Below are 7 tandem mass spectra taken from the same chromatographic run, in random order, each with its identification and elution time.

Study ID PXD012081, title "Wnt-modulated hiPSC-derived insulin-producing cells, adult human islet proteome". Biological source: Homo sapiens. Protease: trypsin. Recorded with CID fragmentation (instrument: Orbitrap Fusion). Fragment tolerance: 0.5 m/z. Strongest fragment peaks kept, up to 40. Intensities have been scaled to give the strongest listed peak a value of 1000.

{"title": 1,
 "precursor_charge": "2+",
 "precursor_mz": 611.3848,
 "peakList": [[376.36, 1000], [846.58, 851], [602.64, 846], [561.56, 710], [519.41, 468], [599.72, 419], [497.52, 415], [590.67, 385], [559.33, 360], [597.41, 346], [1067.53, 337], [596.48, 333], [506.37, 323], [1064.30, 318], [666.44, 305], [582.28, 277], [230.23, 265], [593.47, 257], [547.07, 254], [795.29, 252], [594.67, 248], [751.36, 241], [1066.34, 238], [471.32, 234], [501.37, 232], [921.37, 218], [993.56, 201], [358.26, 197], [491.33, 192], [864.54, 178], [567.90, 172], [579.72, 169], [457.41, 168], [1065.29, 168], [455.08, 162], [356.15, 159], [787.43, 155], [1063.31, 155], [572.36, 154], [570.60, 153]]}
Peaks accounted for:
m/z 376.36: y1 +K(tmt)
m/z 491.33: y2 +D
m/z 751.36: y4 +FI
m/z 864.54: y5 +L
m/z 921.37: y6 +G
m/z 358.26: b2 +(tmt)-AG
m/z 471.32: b3 +L
m/z 846.58: b6 +FID
m/z 602.64: precursor-H2O++
Plausible peptides:
#1 (tmt)-AGLFIDK(tmt), 98%
Recorded at 107.0 min

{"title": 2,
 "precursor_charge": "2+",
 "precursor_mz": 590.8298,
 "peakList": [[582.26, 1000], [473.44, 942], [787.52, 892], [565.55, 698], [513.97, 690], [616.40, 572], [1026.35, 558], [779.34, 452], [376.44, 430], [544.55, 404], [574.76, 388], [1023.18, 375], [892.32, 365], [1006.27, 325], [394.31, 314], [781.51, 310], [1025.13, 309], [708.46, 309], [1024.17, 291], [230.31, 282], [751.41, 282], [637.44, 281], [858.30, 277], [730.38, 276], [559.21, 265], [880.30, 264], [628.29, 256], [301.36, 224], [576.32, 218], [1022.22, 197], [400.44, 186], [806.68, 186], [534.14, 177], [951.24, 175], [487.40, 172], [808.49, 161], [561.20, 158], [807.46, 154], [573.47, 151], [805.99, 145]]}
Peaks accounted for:
m/z 565.55: y4
m/z 781.51: y6 +SE
m/z 880.30: y7 +V
m/z 301.36: b1 +(tmt)-A
m/z 400.44: b2 +V
m/z 487.40: b3 +S
m/z 616.40: b4 +E
m/z 779.34: b5 +Y
m/z 892.32: b6 +L
m/z 751.41: a5
Plausible peptides:
#1 (tmt)-AVSEYLNR, 99%
Recorded at 48.2 min

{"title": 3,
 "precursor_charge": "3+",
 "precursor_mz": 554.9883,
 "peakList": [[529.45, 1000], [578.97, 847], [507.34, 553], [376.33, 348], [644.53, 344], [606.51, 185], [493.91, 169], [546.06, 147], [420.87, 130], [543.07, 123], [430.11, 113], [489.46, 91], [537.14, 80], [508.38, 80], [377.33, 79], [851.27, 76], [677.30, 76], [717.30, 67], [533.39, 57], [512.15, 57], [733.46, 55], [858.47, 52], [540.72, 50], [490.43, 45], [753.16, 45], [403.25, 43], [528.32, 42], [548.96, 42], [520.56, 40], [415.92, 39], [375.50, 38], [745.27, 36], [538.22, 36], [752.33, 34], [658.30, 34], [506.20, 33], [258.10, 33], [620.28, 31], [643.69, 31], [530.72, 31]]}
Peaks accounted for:
m/z 376.33: y1 +K(tmt)
m/z 507.34: y2 +M
m/z 606.51: y3 +V
m/z 403.25: y5++ +QA
m/z 658.30: b4
m/z 858.47: b6 +SL
m/z 430.11: b6++
m/z 493.91: b7++ +Q
m/z 529.45: b8++ +A
m/z 578.97: b9++ +V
m/z 644.53: b10++ +M
m/z 420.87: b6-H2O++
m/z 377.33: y1 isotope
m/z 508.38: y2 isotope
Plausible peptides:
#1 (tmt)-EEVASLQAVMK(tmt), 99%
Recorded at 120.8 min

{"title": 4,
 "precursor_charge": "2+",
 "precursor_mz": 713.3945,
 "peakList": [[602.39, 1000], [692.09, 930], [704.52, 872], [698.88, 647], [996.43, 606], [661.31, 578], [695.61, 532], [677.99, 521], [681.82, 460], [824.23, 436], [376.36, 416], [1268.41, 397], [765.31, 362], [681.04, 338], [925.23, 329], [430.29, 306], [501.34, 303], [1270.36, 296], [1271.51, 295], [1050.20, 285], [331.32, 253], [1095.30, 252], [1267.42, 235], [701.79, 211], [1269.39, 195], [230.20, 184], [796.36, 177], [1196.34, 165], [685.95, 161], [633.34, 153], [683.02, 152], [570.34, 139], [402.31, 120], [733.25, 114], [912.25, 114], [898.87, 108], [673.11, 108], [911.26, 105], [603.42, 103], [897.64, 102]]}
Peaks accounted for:
m/z 376.36: y1 +K(tmt)
m/z 602.39: y3 +PE
m/z 765.31: y4 +Y
m/z 925.23: y5 +C(cam)
m/z 996.43: y6 +A
m/z 1095.30: y7 +V
m/z 331.32: b1 +(tmt)-T
m/z 430.29: b2 +V
m/z 501.34: b3 +A
m/z 661.31: b4 +C(cam)
m/z 824.23: b5 +Y
m/z 402.31: a2
m/z 633.34: a4
m/z 796.36: a5
m/z 704.52: precursor-H2O++
m/z 603.42: y3 isotope
Plausible peptides:
#1 (tmt)-TVAC(cam)YPEK(tmt), 99%
Recorded at 48.7 min

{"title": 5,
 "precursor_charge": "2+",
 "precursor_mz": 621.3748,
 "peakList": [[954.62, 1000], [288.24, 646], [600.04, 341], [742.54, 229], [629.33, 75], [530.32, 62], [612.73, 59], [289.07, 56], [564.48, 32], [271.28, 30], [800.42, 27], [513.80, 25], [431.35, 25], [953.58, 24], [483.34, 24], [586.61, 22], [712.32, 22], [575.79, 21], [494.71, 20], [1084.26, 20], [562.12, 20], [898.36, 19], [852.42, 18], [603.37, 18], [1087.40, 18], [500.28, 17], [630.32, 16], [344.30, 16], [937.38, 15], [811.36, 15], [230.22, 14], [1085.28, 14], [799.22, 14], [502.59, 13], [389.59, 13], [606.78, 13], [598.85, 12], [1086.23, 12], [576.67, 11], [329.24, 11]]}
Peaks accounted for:
m/z 288.24: y2 +LR
m/z 712.32: y6
m/z 431.35: b2 +(tmt)-NS
m/z 530.32: b3 +V
m/z 629.33: b4 +V
m/z 742.54: b5 +I
m/z 954.62: b7 +PD
m/z 271.28: y2-NH3
m/z 483.34: y4-NH3
m/z 630.32: b4 isotope
Plausible peptides:
#1 (tmt)-NSVVIPDLR, 99%
Recorded at 90.0 min

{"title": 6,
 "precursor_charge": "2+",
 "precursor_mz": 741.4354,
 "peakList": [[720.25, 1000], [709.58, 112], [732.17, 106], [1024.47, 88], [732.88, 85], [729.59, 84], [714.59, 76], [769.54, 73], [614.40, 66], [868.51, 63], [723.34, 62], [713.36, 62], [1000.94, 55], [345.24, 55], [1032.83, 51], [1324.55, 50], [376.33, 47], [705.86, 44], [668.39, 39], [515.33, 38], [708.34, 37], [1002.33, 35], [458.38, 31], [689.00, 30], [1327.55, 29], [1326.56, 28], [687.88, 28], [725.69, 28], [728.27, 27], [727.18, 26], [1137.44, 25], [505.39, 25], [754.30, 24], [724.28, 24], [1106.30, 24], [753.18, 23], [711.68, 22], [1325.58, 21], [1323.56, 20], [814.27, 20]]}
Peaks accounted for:
m/z 376.33: y1 +K(tmt)
m/z 505.39: y2 +E
m/z 668.39: y3 +Y
m/z 769.54: y4 +T
m/z 868.51: y5 +V
m/z 1024.47: y7 +GV
m/z 345.24: b1 +(tmt)-D
m/z 458.38: b2 +I
m/z 515.33: b3 +G
m/z 614.40: b4 +V
m/z 713.36: b5 +V
m/z 732.17: precursor-H2O++
Plausible peptides:
#1 (tmt)-DIGVVTYEK(tmt), 99%
Recorded at 87.4 min

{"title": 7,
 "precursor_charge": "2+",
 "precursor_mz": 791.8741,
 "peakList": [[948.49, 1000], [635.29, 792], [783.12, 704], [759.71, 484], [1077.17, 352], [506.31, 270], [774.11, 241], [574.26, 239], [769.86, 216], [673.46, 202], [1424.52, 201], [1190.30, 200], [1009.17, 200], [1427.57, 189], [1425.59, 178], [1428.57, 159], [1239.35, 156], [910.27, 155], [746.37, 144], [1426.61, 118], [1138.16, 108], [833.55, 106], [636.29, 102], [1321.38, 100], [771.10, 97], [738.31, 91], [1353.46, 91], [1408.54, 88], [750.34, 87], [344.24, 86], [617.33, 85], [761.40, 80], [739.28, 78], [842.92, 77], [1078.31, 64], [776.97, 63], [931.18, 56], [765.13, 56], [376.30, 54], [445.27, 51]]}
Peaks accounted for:
m/z 506.31: y4
m/z 635.29: y5 +E
m/z 750.34: y6 +D
m/z 910.27: y7 +C(cam)
m/z 1009.17: y8 +V
m/z 1138.16: y9 +E
m/z 1239.35: y10 +T
m/z 344.24: b1 +(tmt)-N
m/z 445.27: b2 +T
m/z 574.26: b3 +E
m/z 673.46: b4 +V
m/z 833.55: b5 +C(cam)
m/z 948.49: b6 +D
m/z 1077.17: b7 +E
m/z 1190.30: b8 +L
m/z 1321.38: b9 +M
m/z 1408.54: b10 +S
m/z 617.33: y5-H2O
m/z 931.18: b6-NH3
m/z 783.12: precursor-H2O++
m/z 636.29: y5 isotope
m/z 1078.31: b7 isotope
Plausible peptides:
#1 (tmt)-NTEVC(cam)DELMSR, 99%
Recorded at 57.9 min